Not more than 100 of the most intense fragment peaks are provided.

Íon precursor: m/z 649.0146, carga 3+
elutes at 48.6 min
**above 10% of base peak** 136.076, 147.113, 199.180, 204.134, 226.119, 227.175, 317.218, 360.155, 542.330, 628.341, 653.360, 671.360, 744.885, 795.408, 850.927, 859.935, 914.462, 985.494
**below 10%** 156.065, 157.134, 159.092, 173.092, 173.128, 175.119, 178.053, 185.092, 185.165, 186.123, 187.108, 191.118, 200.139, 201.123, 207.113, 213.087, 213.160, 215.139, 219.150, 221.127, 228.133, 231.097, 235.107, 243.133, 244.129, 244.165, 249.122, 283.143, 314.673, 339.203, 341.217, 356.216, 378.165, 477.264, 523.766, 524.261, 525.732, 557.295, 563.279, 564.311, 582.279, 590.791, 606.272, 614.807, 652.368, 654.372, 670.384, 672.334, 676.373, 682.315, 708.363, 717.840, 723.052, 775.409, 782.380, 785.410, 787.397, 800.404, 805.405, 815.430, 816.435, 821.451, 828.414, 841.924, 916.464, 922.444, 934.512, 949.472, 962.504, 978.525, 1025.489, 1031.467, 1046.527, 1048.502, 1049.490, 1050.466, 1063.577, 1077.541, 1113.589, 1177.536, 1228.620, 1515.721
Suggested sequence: LIETFLDKAEDQPQIGK, probability 99%
Modified residues: none
Molecular formula: C87H141N21O29
Monoisotopic mass: 1944.0204 Da
Mass error: +0.8 ppm
Share of listed intensity explained: 63%
Cleavages seen: 15 of 16
Residues whose order the peaks leave open: P13-Q14
Peak annotations:
147.113 → y1+
186.123 → y2-H2O+
187.108 → y2-NH3+
199.180 → a2+
200.139 → int(KA)
204.134 → y2+
213.087 → int(ET-H2O)
215.139 → int(IE-CO)
221.127 → int(TF-CO)
226.119 → int(QP)
227.175 → b2+
231.097 → int(ET)
243.133 → int(IE)
244.129 → int(DK)
249.122 → int(TF)
317.218 → y3+
339.203 → int(PQI)
356.216 → b3+
360.155 → int(ETF-H2O)
378.165 → int(ETF)
542.330 → y5+
557.295 → y10++
614.807 → y11++
653.360 → y6-NH3+
670.384 → y6+
671.360 → y12++
744.885 → y13++
785.410 → y7+
795.408 → y14++
850.927 → y15-H2O++
859.935 → y15++
914.462 → y8+
916.464 → y16++
985.494 → y9+
1113.589 → y10+
1228.620 → y11+

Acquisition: Digestion enzyme: trypsin. Measured on Q Exactive HF.